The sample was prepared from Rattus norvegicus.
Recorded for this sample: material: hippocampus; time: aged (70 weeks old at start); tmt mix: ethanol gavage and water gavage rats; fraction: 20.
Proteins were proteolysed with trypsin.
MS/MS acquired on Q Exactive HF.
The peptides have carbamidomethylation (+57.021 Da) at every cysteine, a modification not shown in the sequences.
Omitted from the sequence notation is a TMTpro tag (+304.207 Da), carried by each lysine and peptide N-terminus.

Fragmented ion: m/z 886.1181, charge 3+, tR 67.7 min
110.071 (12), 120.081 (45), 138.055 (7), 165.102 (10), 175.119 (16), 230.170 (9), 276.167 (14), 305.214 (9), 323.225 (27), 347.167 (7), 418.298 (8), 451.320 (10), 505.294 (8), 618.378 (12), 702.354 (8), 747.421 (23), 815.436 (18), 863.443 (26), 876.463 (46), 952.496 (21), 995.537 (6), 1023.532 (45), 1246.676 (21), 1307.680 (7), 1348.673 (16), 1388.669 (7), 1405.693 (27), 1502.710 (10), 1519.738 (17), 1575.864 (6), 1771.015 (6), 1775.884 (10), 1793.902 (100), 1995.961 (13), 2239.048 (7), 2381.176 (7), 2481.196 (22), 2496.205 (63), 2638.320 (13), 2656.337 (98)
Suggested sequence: LGADSDPFSTDTLSSRPLSETR
P(correct): 90%
Modifications: only the fixed ones
Molecular formula: C106[13C]7H183N29[15N]2O42
Monoisotopic mass: 2655.3312 Da
Mass error: +0.5 ppm
Backbone bonds with an ion: 6 of 21
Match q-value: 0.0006
From protein: Ankyrin repeat and IBR domain-containing protein 1 (Ankib1, D4A731)
Explained peaks:
120.081 imm(F)
175.119 y1
276.167 y2
305.214 tag ion
418.298 b1
863.443 b6
1246.676 y11
1775.884 y16-18
1793.902 y16
1995.961 y18
2239.048 y21
2381.176 b20
2656.337 precursor